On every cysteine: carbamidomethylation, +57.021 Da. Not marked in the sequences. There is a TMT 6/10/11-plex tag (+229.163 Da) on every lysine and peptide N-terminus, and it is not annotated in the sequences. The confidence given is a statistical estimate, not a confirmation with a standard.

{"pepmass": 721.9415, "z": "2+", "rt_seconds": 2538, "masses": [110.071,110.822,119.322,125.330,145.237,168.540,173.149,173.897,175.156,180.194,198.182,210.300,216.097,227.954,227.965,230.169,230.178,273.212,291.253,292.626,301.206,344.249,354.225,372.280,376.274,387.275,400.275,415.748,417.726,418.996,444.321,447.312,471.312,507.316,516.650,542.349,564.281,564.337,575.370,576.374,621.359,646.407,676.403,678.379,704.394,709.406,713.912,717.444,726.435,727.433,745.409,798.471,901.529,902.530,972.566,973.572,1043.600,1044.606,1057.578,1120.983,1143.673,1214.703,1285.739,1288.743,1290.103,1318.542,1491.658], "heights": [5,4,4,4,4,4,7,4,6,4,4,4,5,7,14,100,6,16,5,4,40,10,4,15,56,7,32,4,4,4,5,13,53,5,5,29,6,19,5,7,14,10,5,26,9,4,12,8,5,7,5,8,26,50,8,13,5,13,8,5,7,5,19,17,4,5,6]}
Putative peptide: AVAAPSAAQAK, 0.99
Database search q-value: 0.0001
Order not shown by the fragments: P5-S6
Interpreted peaks: tag ion (230.169) | y_1 (376.274) | b_3 (471.312) | b_1 (301.206) | b_2 (400.275) | b_4 (542.349) | y_7 (901.529) | a_1 (273.212) | a_2 (372.280) | y_2 (447.312) | y_4 (646.407) | y_8 (972.566) | y_5 (717.444) | y_3 (575.370) | b_6 (726.435) | y_9 (1043.600)

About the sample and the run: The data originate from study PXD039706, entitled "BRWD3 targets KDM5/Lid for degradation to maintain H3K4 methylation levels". Species: Drosophila melanogaster. Experimental condition: material: embryos; time: 18-24 h after egg laying; extract: anti-HA immunoprecipitation; mixed conditions: BRWD3-HA IP and Oregon-R control IP, 3 replicates each. Digestion: trypsin. Setup: Orbitrap Fusion, HCD.